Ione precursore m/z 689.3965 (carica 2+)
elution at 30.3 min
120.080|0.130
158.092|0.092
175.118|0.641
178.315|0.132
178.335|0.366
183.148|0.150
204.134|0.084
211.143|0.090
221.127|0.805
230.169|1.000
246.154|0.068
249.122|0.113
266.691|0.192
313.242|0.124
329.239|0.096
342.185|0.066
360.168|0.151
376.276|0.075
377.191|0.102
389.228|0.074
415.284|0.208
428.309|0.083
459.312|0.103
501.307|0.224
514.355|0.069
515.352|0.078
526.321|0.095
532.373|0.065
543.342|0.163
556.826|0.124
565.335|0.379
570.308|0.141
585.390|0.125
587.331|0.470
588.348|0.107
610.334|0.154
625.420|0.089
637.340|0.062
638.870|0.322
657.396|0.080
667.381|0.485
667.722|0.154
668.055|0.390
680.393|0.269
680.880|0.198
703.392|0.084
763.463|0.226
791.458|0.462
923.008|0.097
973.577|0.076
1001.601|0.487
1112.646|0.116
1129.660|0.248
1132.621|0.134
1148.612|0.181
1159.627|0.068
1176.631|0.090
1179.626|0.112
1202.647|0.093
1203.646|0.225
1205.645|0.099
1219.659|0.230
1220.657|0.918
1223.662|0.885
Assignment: TFQGK[+229.1629]PIMAR (confidence 0.99)
Modified residues: a TMT 6/10/11-plex tag on K5
Theoretical neutral mass: 1376.7801 Da
Share of listed intensity explained: 55%
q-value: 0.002
Protein: La-related protein 4 (LARP4, Q71RC2)
Protein's organism: Homo sapiens
Neutral mass: 1376.778 Da
Peaks accounted for: cleaved tag 230.169, a2 221.127, y1 175.118, b7 1001.601, y5 587.331, b5 791.458, y8++ 565.335, y9++ 638.870, parent-H2O++ 680.393, y8 1129.660, a5 763.463, b7++ 501.307, int GK[+229.1629] 415.284, parent-NH3++ 680.880, int QGK[+229.1629] 543.342, y3-NH3 360.168, int PI-CO 183.148, y5-NH3 570.308, b8 1132.621, immonium F 120.080, y8-NH3++ 556.826, y8-NH3 1112.646, b2 249.122, y3 377.191, y1-NH3 158.092, int PI 211.143, int GK[+229.1629]PI 625.420, y2 246.154, int PIM 342.185

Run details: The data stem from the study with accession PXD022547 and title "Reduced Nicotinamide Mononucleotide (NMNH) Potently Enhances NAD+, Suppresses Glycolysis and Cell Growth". In terms of species, the sample is from Homo sapiens. The sample: material: cultured cells. The digesting enzyme was trypsin. Tandem mass spectra were obtained on Orbitrap Fusion Lumos by means of HCD fragmentation.